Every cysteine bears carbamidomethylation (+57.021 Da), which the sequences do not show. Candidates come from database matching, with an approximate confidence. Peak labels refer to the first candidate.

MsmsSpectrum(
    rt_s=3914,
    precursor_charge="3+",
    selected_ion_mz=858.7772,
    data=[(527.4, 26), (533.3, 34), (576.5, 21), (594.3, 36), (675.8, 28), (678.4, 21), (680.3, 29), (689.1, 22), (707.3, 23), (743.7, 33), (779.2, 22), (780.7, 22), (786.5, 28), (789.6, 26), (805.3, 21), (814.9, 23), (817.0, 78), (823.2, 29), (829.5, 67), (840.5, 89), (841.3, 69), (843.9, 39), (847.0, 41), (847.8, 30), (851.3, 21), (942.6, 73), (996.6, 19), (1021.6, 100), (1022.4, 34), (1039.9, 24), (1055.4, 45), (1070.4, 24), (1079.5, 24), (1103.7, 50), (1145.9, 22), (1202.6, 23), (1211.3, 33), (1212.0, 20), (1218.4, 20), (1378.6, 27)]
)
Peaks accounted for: 1021.6 is y17^2+; 817.0 is b14^2+; 942.6 is y8; 829.5 is y7; 1103.7 is b19^2+; 1055.4 is y9; 533.3 is b5; 1378.6 is y11; 1039.9 is b18^2+; 1202.6 is y20^2+ or b21-H2O^2+; 1145.9 is y19^2+; 1212.0 is b21^2+; 1218.4 is y10; 996.6 is b9
Candidate peptides:
1. AVLK(+6.02)DPNDHTVCYLLFANQSEK(+6.02)	0.99
Modified residues: a heavy SILAC label on K4 and a heavy SILAC label on K22
Formula: C101[13C]12H176N30O36S
Calculated mass: 2573.2987 Da
Error: +4.3 ppm
Bonds covered: 11 of 21
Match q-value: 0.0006
Source protein: NADH-cytochrome b5 reductase 3 (Cyb5r3, Q9DCN2)
Location: 193-214
Residues the ladder does not order: A1-L3, K4-D5, P6-H9, T10-V11, F16-N18, S20-E21

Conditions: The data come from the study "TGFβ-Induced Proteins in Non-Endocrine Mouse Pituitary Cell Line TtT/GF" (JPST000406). The sample was obtained from Mus musculus. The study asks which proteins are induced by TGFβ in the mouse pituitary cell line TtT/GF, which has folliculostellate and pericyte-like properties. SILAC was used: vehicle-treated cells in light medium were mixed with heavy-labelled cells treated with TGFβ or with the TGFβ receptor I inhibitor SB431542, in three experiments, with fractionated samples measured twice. The sample: strain: TtT/GF; material: cultured cells; silac mix: vehicle (light) and SB431542 TGFβ receptor I inhibitor (heavy); fraction: fraction 9. Proteins were subjected to digestion with trypsin. Instrument for these spectra: LTQ Orbitrap. Fragment masses are of low resolution, good to about 0.5 m/z.